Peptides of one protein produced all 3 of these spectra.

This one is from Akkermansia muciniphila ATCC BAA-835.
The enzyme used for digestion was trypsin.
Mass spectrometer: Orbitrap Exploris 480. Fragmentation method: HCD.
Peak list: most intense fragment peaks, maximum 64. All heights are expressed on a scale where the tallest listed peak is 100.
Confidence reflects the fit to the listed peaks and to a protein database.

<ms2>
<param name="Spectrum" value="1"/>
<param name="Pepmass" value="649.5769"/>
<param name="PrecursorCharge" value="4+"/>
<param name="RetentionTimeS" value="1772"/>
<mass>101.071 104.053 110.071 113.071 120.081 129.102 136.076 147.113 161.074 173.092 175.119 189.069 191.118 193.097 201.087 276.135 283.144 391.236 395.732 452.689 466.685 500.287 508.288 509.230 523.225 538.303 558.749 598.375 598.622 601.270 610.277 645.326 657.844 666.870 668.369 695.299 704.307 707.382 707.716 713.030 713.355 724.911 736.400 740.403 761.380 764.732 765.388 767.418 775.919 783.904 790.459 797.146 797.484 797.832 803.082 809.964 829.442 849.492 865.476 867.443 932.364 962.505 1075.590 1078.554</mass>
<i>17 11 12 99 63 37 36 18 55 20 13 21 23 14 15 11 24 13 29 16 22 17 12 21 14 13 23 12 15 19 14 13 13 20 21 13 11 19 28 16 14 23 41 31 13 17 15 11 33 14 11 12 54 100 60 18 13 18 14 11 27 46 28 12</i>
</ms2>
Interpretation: GMDGDYRHIAFGSILGDDRKPFK (prob. 99%)
Peak labels:
ion	m/z
y1+	147.11
y3+	391.24
y6+	790.46
y6++	395.73
y8+	962.51
y9+	1075.59
y9++	538.30
y12++	666.87
y13++	740.40
y14++	775.92
y18+++	707.38
y20+++	764.73
y21+++	803.08
b2+	189.07
b8+	932.36
b8++	466.69
b9++	523.23
b10++	558.75
b13++	704.31
y1-H2O+	129.10
y14-NH3++	767.42
b13-H2O++	695.30
a2+	161.07
precursor-NH3++++	645.33
int. AFG	276.14
immonium M	104.05
immonium H	110.07
immonium F	120.08
immonium Y	136.08
y18+++ 13C	707.72

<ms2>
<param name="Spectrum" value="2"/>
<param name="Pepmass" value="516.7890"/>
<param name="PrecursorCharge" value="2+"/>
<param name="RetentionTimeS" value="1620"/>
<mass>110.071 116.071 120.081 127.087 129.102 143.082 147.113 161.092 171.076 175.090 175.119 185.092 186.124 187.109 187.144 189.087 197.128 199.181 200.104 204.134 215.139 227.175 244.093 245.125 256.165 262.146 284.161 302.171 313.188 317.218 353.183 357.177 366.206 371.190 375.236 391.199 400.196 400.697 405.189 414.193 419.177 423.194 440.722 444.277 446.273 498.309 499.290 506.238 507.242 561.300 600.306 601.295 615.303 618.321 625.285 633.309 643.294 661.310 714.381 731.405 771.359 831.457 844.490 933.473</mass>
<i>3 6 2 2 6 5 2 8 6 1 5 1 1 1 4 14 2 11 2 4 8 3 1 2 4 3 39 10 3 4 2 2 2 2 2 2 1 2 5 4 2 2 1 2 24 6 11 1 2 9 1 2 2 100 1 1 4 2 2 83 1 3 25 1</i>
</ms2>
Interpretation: STIIGDALSR (prob. 99%)
Peak labels:
ion	m/z
y1+	175.12
y3+	375.24
y4+	446.27
y5+	561.30
y6+	618.32
y7+	731.41
y7++	366.21
y8+	844.49
b2+	189.09
b3+	302.17
y2-NH3+	245.13
y6-H2O+	600.31
y6-NH3+	601.30
y7-NH3+	714.38
b2-H2O+	171.08
b3-H2O+	284.16
a2+	161.09
int. TI-CO	187.14
int. TI-H2O	197.13
int. II-CO	199.18
int. TI	215.14
int. II	227.18
int. GDA	244.09
int. IGDA	357.18

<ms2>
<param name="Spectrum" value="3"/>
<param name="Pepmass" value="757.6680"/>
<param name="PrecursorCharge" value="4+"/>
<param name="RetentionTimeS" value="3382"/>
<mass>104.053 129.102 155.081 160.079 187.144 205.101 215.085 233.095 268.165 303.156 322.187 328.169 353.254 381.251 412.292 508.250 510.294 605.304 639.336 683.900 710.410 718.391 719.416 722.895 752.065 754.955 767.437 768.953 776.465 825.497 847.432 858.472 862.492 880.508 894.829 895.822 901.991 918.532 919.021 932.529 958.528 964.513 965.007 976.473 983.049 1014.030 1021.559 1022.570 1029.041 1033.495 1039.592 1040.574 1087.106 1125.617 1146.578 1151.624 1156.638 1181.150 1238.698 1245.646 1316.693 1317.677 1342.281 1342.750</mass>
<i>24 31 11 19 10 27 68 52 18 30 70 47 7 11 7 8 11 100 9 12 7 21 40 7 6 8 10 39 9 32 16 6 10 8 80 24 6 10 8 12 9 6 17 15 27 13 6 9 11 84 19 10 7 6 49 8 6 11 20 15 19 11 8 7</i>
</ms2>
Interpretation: MTIPGILEEKLSSALKAVLGEELPADFR (prob. 99%)
Peak labels:
ion	m/z
y2+	322.19
y4+	508.25
y5+	605.30
y5++	303.16
y6+	718.39
y7+	847.43
y8+	976.47
y9+	1033.50
y10+	1146.58
y11+	1245.65
y12+	1316.69
y13++	722.90
y16++	858.47
y17++	901.99
y18++	958.53
y19++	1022.57
y20++	1087.11
y21++	1151.62
y25+++	894.83
y26+++	932.53
b2+	233.10
b2-H2O+	215.09
b3-H2O+	328.17
a2+	205.10
int. PG	155.08
int. IPG	268.17
int. IPGI	381.25
int. LKAV	412.29
int. PGILE	510.29
int. PGILEE	639.34
immonium M	104.05

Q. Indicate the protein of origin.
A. Arginine--tRNA ligase (argS, B2UPU8).

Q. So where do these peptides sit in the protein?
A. MTIPGILEEKLSSALKAVLGEELPADFR (1-28), STIIGDALSR (138-147), GMDGDYRHIAFGSILGDDRKPFK (369-391).

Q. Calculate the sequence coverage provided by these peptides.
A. 61/585 residues (10%).